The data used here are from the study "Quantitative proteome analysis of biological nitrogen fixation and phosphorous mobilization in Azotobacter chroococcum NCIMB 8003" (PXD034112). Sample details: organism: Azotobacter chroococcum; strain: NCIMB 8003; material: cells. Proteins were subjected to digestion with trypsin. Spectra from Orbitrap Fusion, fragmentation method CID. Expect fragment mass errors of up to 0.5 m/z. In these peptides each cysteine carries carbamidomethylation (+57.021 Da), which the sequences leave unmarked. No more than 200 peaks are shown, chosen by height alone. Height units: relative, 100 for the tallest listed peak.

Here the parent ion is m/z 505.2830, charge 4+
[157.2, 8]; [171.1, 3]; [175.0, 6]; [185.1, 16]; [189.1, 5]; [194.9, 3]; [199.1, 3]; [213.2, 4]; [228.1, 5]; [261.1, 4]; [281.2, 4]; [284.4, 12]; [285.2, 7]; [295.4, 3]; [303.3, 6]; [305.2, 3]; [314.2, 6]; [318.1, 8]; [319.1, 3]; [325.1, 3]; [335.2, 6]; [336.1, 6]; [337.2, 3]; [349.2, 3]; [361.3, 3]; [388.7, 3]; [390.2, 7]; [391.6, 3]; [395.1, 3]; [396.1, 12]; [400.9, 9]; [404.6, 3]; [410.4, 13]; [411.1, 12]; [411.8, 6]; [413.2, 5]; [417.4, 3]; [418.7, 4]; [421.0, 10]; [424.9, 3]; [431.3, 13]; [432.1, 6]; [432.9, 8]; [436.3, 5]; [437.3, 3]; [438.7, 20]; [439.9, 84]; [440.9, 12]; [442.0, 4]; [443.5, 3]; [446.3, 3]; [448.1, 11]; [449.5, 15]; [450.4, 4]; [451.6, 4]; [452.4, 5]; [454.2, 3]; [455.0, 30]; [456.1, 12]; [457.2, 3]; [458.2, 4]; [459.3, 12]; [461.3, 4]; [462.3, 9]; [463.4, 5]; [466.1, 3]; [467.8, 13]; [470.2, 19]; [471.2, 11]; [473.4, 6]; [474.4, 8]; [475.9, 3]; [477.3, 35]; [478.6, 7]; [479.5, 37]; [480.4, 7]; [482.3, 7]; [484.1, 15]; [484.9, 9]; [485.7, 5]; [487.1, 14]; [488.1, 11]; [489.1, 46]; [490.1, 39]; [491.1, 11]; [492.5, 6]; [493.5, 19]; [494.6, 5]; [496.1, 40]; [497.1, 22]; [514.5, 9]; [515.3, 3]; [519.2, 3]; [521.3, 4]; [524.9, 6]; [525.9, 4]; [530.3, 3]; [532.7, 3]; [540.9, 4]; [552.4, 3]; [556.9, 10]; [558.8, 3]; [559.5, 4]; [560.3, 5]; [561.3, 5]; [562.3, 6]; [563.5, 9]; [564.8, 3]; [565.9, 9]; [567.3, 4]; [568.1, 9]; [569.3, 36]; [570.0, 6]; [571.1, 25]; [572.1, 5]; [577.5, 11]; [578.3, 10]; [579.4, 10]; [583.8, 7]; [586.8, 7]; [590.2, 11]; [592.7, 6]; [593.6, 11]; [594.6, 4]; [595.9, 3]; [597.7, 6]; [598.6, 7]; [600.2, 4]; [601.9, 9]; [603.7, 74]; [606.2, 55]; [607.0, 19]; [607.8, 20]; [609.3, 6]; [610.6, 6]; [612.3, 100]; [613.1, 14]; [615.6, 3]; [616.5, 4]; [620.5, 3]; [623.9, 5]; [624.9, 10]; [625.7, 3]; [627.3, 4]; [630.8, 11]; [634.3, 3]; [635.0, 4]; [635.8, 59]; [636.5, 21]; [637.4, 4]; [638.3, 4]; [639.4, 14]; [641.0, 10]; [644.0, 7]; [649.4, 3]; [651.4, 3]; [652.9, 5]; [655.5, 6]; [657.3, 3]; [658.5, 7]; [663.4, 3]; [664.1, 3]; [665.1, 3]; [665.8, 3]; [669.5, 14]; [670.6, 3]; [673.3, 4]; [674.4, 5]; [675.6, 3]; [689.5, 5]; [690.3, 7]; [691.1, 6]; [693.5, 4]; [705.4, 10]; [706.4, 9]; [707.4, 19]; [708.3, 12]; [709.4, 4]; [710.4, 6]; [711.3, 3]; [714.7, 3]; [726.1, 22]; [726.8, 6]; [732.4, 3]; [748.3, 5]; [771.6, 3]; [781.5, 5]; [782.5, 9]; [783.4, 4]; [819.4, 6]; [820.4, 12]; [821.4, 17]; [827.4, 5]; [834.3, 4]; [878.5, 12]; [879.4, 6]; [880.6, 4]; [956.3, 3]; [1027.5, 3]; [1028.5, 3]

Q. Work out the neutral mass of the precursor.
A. Multiplying (m/z − 1.00728) by 4 gives a neutral mass of 2017.103 Da.

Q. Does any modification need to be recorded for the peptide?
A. None.

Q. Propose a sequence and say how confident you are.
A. LAEYLDKHGLPAAAIHGNK 99%

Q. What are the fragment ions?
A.
612.3  y17^3+
439.9  y9^2+
635.8  y18^3+
496.1  y10^2+
569.3  y16^3+
477.3  b4
455.0  y4
571.1  b10^2+
726.1  b14^2+
185.1  b2
639.4  y6
396.1  y12^3+
456.1  y4 iso1
878.5  y9
590.2  b5
593.6  y12^2+
705.4  b6
514.5  b9^2+
782.5  b15^2+
318.1  y3
314.2  b3
710.4  y7
781.5  y8
261.1  y2
1027.5  b9
711.3  y7 iso1
1028.5  b9 iso1

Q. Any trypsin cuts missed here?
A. 1 altogether: after K7.

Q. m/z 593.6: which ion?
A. Ion: y12^2+. m/z: 593.6. Corresponds to the last 12 residues (HGLPAAAIHGNK), charge 2+.